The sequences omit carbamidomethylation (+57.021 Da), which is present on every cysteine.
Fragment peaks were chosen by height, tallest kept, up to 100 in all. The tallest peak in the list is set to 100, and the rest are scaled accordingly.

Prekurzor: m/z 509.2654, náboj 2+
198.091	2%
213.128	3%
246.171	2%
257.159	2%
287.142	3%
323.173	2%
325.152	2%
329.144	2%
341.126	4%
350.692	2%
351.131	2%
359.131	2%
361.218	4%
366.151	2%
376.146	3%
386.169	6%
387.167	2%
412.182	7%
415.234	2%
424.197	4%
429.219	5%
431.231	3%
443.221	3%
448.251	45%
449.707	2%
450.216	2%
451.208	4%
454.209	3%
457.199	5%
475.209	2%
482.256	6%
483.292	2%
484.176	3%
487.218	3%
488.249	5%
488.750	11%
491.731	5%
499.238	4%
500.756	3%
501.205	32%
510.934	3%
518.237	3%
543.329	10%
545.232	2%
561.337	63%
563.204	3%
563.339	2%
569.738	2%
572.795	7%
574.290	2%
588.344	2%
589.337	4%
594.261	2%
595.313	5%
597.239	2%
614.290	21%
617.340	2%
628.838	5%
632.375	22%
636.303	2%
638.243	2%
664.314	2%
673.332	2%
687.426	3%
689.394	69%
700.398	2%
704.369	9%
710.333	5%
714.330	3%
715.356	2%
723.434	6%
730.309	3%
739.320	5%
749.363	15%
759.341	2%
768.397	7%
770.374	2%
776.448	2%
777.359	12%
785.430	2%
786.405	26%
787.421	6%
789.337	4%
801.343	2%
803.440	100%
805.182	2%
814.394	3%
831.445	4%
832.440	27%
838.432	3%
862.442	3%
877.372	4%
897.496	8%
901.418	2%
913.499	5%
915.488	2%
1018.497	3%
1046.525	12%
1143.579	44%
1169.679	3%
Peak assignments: y2-NH3 (257.159) | b3 (329.144) | y3 (361.218) | b4 (386.169) | y4-NH3 (431.231) | y4 (448.251) | b5 (457.199) | p-NH3++ (500.756) | y5-H2O (543.329) | y5 (561.337) | y6 (632.375) | y7 (689.394) | y8-H2O (785.430) | y8-NH3 (786.405) | y8 (803.440)
Suggested sequence: DVNGAISSVR
ID confidence: 0.90
PTMs: none | Chemical formula: C41H72N14O16 | Calculated mass: 1016.5251 Da | Error: -8.7 ppm | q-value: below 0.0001 | Neutral mass: 1016.516 Da | Order taken from the database: D1-V2, S8-R10
Likely co-fragmented peptide: RNDDIYIPAHKDGYEVK, charge 4, m/z 509.01; its peaks: b4 (501.205) | y5 (595.313) | b5 (614.290) | y6 (710.333) | y7 (838.432) | y9 (1046.525) | y10 (1143.579)

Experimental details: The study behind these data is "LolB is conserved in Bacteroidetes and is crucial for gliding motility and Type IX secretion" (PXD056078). This one is from Flavobacterium johnsoniae. Proteins were subjected to digestion with trypsin. Measured on timsTOF Pro.